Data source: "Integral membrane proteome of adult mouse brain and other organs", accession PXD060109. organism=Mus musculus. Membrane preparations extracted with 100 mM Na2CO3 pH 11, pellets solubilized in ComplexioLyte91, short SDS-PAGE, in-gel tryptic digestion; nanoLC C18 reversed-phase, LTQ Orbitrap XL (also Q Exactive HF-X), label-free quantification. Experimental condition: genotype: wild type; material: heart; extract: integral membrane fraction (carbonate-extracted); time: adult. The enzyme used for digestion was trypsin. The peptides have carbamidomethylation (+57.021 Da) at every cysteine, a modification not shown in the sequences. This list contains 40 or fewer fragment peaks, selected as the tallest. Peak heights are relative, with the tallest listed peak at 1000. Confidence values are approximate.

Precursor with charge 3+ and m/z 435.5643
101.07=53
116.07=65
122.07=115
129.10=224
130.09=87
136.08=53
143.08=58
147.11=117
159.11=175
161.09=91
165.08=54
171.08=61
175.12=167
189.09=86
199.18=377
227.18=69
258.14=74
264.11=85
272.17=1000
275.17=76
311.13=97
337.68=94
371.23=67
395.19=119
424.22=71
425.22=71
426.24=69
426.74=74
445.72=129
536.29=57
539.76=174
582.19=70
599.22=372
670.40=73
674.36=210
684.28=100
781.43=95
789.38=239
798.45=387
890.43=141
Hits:
1. IISTTN(deam)GGQERK (85%)
Mods: deamidation on N6; Theoretical neutral mass: 1303.6732 Da; Matched intensity: 35%; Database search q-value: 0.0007; Protein match: Amine oxidase [flavin-containing] B (Maob, Q8BW75); Neutral mass: 1303.671 Da; Residues whose order the peaks leave open: S3-T4, G7-R11
Annotation: 101.07 is Q immonium; 129.10 is y1-H2O; 130.09 is y1-NH3; 147.11 is y1; 199.18 is a2; 227.18 is b2; 337.68 is y6(2+); 395.19 is y7(2+); 445.72 is y8(2+); 539.76 is y10(2+); 674.36 is y6; 789.38 is y7; 890.43 is y8